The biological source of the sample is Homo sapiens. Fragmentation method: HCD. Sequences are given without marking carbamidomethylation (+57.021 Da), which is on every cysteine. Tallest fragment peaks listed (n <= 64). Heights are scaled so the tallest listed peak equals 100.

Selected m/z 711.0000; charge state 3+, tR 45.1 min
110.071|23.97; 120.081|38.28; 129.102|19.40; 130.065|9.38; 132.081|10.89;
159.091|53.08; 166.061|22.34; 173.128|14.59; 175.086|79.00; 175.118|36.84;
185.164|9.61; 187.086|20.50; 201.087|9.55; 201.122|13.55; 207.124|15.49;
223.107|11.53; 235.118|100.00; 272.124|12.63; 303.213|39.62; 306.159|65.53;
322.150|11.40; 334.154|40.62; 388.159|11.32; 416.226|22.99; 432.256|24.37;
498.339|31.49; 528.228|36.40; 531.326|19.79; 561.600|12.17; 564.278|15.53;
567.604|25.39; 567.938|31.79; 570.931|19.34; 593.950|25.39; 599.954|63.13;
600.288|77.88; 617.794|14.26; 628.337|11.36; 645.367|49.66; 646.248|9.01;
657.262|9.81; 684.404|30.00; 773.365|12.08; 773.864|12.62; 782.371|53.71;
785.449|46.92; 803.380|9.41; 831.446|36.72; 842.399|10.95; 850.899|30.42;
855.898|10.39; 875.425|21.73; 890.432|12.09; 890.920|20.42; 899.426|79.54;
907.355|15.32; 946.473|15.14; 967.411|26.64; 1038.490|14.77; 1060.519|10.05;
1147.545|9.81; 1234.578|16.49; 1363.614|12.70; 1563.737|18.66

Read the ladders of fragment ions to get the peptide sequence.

Converting the precursor at m/z 711.0000 (3+) to neutral mass gives 2129.978 Da.

y series read C-terminus first; origin at water plus a proton (19.018):
y1 175.118: +156.100 = R
y2 303.213: +128.095 = K
y3 432.256: +129.043 = E
y4 531.326: +99.070 = V
y5 645.367: +114.041 = N
y6 831.446: +186.079 = W
y7 946.473: +115.027 = D
y8 1060.519: +114.046 = N
y9 1147.545: +87.026 = S
y10 1234.578: +87.033 = S
y11 1363.614: +129.036 = E
y13 1563.737: +200.123 = a gap consistent with L/I + S, or T + V
What remains between the final y ion and the whole peptide (MH+)? 567.25 = a gap that this step does not resolve

What the steps support is <gap 567.25><gap 200.123>ESSNDWNVEKR; they leave the rest open.

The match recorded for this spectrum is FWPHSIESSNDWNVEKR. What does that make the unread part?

567.25 Da is FWPH, whose residues add up to 567.259.
200.123 Da is SI, whose residues add up to 200.116.
The peptide's calculated mass is 2129.992 Da.

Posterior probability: 0.99
Interpreted peaks: 110.071 [imm(H)], 120.081 [imm(F)], 159.091 [imm(W)], 173.128 [internal SI-CO], 175.118 [y1], 201.122 [internal SI], 207.124 [internal PH-CO], 235.118 [internal PH], 303.213 [y2], 306.159 [a2], 322.150 [internal PHS], 334.154 [b2], 416.226 [y6 2+], 432.256 [y3], 531.326 [y4], 564.278 [internal PHSIE], 567.604 [y14 3+], 567.938 [y14 3+ 13C], 599.954 [y15 3+], 600.288 [y15 3+ 13C], 617.794 [y10 2+], 628.337 [y5-NH3], 645.367 [y5], 773.365 [y13-H2O 2+], 773.864 [y13-NH3 2+], 782.371 [y13 2+], 831.446 [y6], 850.899 [y14 2+], 890.920 [y15-NH3 2+], 899.426 [y15 2+], 946.473 [y7], 1060.519 [y8], 1147.545 [y9], 1234.578 [y10], 1363.614 [y11], 1563.737 [y13]